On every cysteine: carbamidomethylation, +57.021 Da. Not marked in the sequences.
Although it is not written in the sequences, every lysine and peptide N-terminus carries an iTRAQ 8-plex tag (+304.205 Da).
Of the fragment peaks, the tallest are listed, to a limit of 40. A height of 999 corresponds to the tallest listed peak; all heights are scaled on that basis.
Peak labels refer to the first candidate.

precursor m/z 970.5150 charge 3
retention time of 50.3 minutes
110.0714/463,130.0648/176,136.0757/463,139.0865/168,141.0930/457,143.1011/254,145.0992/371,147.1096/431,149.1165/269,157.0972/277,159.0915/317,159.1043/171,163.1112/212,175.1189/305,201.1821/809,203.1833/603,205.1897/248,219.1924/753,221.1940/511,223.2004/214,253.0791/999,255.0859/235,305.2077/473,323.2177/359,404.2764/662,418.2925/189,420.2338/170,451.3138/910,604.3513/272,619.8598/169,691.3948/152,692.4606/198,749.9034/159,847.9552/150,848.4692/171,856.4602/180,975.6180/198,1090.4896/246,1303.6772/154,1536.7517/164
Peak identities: 451.3138 -> y1, 692.4606 -> y3, 691.3948 -> b4, 619.8598 -> b6^2, 749.9034 -> b8^2, 847.9552 -> b10-H2O^2, 848.4692 -> b10-NH3^2
Assignment: SLADKDEMLTMMQDQLK [90%]
Modifications: only the fixed ones | Chemical formula: C103[13C]21H213N30[15N]3O39S3 | Precursor error: -8.4 ppm | Bonds covered: 5 of 16

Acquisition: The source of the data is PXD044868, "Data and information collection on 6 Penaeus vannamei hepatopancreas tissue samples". Sample: Penaeus vannamei. Sample details: material: hepatopancreas; treatment: white spot syndrome virus infection; time: 12 h post infection. The protease used was trypsin. Instrument used: Q Exactive HF.